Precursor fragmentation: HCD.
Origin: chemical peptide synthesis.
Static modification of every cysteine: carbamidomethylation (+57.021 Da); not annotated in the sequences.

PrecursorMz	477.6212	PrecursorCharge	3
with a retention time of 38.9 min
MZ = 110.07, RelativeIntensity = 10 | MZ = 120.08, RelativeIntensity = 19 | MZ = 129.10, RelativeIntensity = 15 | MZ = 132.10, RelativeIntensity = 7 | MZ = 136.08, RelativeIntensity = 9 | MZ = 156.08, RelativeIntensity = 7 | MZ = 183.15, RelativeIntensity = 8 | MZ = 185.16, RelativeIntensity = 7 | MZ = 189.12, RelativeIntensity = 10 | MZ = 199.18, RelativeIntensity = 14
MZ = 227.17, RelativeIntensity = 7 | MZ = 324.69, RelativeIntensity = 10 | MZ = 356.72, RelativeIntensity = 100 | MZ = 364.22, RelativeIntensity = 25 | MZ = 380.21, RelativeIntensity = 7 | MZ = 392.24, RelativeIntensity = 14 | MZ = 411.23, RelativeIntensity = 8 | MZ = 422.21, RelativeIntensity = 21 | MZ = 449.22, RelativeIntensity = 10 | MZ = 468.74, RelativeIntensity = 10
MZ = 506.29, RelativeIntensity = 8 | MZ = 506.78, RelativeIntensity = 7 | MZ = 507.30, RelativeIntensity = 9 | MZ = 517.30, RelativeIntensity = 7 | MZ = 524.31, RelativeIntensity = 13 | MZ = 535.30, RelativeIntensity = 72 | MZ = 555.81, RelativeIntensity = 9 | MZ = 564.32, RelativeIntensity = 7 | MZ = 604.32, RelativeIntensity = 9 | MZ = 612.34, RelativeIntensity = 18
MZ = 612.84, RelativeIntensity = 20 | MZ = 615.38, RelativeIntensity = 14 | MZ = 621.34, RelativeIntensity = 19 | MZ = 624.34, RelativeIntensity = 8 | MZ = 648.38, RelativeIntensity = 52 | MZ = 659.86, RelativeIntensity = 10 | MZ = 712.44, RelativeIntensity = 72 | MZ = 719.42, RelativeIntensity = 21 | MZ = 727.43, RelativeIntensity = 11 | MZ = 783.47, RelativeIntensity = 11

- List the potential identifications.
  1) HVNALIAPGQKIGI (prob. 99%)

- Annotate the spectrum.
  imm. H 110.07 | y1 132.10 | y2 189.12 | int LI-CO 199.18 | int LI 227.17 | b6++ 324.69 | y7++ 356.72 | y8++ 392.24 | int PGQK 411.23 | b4 422.21 | a5 507.30 | b5 535.30 | y6 615.38 | b6 648.38 | y7 712.44 | b7 719.42 | y8 783.47